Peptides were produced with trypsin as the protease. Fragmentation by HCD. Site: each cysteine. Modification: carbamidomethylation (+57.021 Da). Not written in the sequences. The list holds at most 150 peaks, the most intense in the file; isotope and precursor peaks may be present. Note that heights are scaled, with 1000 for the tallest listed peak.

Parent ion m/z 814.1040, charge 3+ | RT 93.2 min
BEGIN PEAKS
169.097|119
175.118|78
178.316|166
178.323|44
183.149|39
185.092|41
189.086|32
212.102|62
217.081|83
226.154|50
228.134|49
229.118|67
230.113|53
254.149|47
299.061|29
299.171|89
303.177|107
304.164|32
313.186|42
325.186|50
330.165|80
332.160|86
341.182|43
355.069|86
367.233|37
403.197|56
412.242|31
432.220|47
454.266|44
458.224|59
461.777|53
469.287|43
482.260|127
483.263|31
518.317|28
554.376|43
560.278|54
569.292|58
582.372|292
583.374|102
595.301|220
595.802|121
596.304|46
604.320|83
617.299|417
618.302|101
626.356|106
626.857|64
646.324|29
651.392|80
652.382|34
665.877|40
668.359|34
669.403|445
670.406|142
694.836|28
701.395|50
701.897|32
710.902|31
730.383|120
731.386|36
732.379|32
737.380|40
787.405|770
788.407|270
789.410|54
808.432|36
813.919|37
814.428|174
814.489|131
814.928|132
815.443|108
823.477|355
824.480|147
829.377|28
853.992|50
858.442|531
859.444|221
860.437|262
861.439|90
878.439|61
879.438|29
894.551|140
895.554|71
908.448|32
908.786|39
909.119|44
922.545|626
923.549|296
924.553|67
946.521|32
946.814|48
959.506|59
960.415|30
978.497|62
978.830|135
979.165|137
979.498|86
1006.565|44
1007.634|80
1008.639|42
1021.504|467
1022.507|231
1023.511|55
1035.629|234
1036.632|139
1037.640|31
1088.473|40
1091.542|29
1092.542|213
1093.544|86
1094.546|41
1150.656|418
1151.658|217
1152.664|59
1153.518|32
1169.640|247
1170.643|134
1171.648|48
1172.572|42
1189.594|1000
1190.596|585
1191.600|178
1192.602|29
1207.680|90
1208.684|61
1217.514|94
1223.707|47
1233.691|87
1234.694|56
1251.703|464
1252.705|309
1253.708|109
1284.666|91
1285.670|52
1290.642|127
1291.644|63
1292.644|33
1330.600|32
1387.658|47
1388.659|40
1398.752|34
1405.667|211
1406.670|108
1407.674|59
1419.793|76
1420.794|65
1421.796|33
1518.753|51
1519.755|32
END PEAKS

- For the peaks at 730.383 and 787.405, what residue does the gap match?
  The step is 57.022; glycine (G) has residue mass 57.021 and matches it.

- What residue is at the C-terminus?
  Residue: arginine (R).

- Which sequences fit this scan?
  * RVNVISPGVIDTPAYAGLGQEQR | very strong, 99%

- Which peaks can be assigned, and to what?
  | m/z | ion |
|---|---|
| 169.097 | internal-PA |
| 175.118 | y_1 |
| 185.092 | internal-SP |
| 189.086 | internal-DT-CO |
| 217.081 | internal-DT |
| 228.134 | internal-GLG |
| 229.118 | internal-ID |
| 254.149 | internal-PGV |
| 299.171 | internal-LGQ |
| 303.177 | y_2 |
| 313.186 | internal-VNV |
| 330.165 | internal-IDT |
| 332.160 | internal-PAY |
| 341.182 | internal-SPGV |
| 367.233 | internal-PGVI |
| 403.197 | internal-PAYA |
| 412.242 | b_8++ |
| 432.220 | y_3 |
| 461.777 | b_9++ |
| 469.287 | b_4 |
| 482.260 | internal-PGVID |
| 483.263 | internal-PGVID isotope |
| 518.317 | b_10++ |
| 554.376 | a_5 |
| 560.278 | y_4 |
| 582.372 | b_5 |
| 583.374 | b_5 isotope |
| 595.301 | y_11++ |
| 595.802 | y_11++ isotope |
| 596.304 | y_11++ 2nd isotope |
| 617.299 | y_5 |
| 618.302 | y_5 isotope |
| 626.356 | b_12++ |
| 626.857 | b_12++ isotope |
| 651.392 | b_6-H2O |
| 652.382 | b_6-NH3 |
| 665.877 | b_13-H2O++ |
| 669.403 | b_6 |
| 670.406 | b_6 isotope |
| 701.395 | b_14-H2O++ |
| 701.897 | b_14-H2O++ isotope |
| 730.383 | y_6 |
| 731.386 | y_6 isotope |
| 787.405 | y_7 |
| 788.407 | y_7 isotope |
| 789.410 | y_7 2nd isotope |
| 823.477 | b_8 |
| 824.480 | b_8 isotope |
| 858.442 | y_8 |
| 859.444 | y_8 isotope |
| 894.551 | a_9 |
| 895.554 | a_9 isotope |
| 922.545 | b_9 |
| 923.549 | b_9 isotope |
| 924.553 | b_9 2nd isotope |
| 1007.634 | a_10 |
| 1008.639 | a_10 isotope |
| 1021.504 | y_9 |
| 1022.507 | y_9 isotope |
| 1023.511 | y_9 2nd isotope |
| 1035.629 | b_10 |
| 1036.632 | b_10 isotope |
| 1037.640 | b_10 2nd isotope |
| 1092.542 | y_10 |
| 1093.544 | y_10 isotope |
| 1094.546 | y_10 2nd isotope |
| 1150.656 | b_11 |
| 1151.658 | b_11 isotope |
| 1152.664 | b_11 2nd isotope |
| 1172.572 | y_11-NH3 |
| 1189.594 | y_11 |
| 1190.596 | y_11 isotope |
| 1191.600 | y_11 2nd isotope |
| 1192.602 | y_11 3rd isotope |
| 1223.707 | a_12 |
| 1233.691 | b_12-H2O |
| 1234.694 | b_12-H2O isotope |
| 1251.703 | b_12 |
| 1252.705 | b_12 isotope |
| 1253.708 | b_12 2nd isotope |
| 1290.642 | y_12 |
| 1291.644 | y_12 isotope |
| 1292.644 | y_12 2nd isotope |
| 1387.658 | y_13-H2O |
| 1388.659 | y_13-H2O isotope |
| 1405.667 | y_13 |
| 1406.670 | y_13 isotope |
| 1407.674 | y_13 2nd isotope |
| 1419.793 | b_14 |
| 1420.794 | b_14 isotope |
| 1421.796 | b_14 2nd isotope |
| 1518.753 | y_14 |
| 1519.755 | y_14 isotope |

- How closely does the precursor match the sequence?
  From the calculated m/z, 814.1030, an error of +1.3 ppm follows.

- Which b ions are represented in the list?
  b4, b5, b6, b8, b9, b10, b11, b12 and b14.

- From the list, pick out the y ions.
  y1, y2, y3, y4, y5, y6, y7, y8, y9, y10, y11, y12, y13 and y14.